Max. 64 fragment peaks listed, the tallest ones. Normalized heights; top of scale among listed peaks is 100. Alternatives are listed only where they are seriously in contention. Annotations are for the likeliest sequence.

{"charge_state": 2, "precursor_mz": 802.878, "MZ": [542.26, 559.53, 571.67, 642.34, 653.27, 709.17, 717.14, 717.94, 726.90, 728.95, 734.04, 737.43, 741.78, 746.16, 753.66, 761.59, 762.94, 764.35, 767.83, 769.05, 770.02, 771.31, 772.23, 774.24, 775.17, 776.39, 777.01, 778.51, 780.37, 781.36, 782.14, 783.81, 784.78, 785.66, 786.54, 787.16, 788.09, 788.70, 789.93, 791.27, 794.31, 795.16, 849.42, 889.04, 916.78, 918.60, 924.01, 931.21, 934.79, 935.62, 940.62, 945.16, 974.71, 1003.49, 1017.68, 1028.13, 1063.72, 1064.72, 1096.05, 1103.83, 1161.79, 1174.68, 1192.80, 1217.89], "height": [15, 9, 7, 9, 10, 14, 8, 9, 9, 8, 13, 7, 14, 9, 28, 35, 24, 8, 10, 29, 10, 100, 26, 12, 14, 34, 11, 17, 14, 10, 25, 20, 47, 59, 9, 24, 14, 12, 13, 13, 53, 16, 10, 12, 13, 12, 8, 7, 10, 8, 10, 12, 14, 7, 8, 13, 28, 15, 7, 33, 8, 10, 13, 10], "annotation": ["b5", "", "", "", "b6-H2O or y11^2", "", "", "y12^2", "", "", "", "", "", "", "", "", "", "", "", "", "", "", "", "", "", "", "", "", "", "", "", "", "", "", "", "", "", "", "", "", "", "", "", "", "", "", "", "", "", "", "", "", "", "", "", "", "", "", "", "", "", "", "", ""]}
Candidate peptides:
1. VAELEEEM(+15.99)SSLHSK 99%
PTMs: oxidation on M8 | Molecular formula: C66H109N17O27S | Matched intensity: 3% | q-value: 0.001 | Measured neutral mass: 1603.741 Da | Order not shown by the fragments: V1-A2, E3-E5, E6-K14

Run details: The sample material stems from Selaginella moellendorffii. The sample: run type: fraction series; material: green tissue; extract: native protein extract, size exclusion chromatography; fraction: SEC fraction 03. The digest was prepared with trypsin. Instrument for these spectra: Orbitrap Fusion Lumos. Low-resolution MS/MS; allow 0.5 m/z on fragment masses.